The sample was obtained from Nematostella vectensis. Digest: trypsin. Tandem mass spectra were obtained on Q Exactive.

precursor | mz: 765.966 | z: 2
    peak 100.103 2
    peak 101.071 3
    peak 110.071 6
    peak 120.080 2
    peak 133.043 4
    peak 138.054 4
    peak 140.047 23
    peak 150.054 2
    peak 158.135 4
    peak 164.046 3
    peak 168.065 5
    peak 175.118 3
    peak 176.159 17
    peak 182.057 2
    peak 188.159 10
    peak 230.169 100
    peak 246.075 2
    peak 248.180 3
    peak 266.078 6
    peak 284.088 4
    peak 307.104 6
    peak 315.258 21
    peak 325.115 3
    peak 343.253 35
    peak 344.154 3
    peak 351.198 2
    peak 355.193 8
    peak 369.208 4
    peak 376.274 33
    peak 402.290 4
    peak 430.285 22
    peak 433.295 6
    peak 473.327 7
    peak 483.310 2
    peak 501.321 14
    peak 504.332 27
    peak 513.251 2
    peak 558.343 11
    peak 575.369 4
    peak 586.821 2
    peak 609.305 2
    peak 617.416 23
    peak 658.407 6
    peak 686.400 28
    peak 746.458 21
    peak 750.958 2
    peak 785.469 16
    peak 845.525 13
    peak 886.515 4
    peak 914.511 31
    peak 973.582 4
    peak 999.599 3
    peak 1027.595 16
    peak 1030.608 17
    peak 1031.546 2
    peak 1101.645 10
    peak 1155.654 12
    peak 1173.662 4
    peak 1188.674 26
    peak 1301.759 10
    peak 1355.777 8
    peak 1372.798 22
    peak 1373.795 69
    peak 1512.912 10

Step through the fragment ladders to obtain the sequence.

The neutral mass is 1529.917 Da for the 2+ precursor at m/z 765.966.

The y series is read from the C-terminus and starts from water plus a proton (19.018):
y1 376.274: +357.256 = K(+229.16)
y2 504.332: +128.058 = Q
y3 617.416: +113.084 = L/I
y4 746.458: +129.042 = E
y5 845.525: +99.067 = V
y6 973.582: +128.057 = Q
y7 1030.608: +57.026 = G
y8 1101.645: +71.037 = A
y9 1188.674: +87.029 = S
From the last y ion to the intact peptide (MH+): 342.25 = L/I with the terminal +229.16

b ions in order from the N-terminus, measured from a proton (1.007):
b1 343.253: +342.246 = L/I with the terminal +229.16
b2 430.285: +87.032 = S
b3 501.321: +71.036 = A
b4 558.343: +57.022 = G
b5 686.400: +128.057 = Q
b6 785.469: +99.069 = V
b7 914.511: +129.042 = E
b8 1027.595: +113.084 = L/I
b9 1155.654: +128.059 = Q
The whole peptide (MH+ - H2O) lies 357.26 above the last b ion, matching K(+229.16)

The peptide assignment is [TMT6plex]-LSAGQVEIQK[TMT6plex], for which the calculated mass is 1529.918 Da. Note that the steps do not separate L from I.

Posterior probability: 99%
Ion assignments:
ion	m/z
y(1)	376.274
y(2)	504.332
y(3)	617.416
y(4)	746.458
y(5)	845.525
y(6)	973.582
y(7)	1030.608
y(8)	1101.645
y(9)	1188.674
b(1)	343.253
b(2)	430.285
b(3)	501.321
b(4)	558.343
b(5)	686.400
b(6)	785.469
b(7)	914.511
b(8)	1027.595
b(9)	1155.654
b(3)-H2O	483.310
a(1)	315.258
a(2)	402.290
a(3)	473.327
a(5)	658.407
a(7)	886.515
a(8)	999.599
internal-SAGQ	344.154
imm. Q	101.071
whole tag	230.169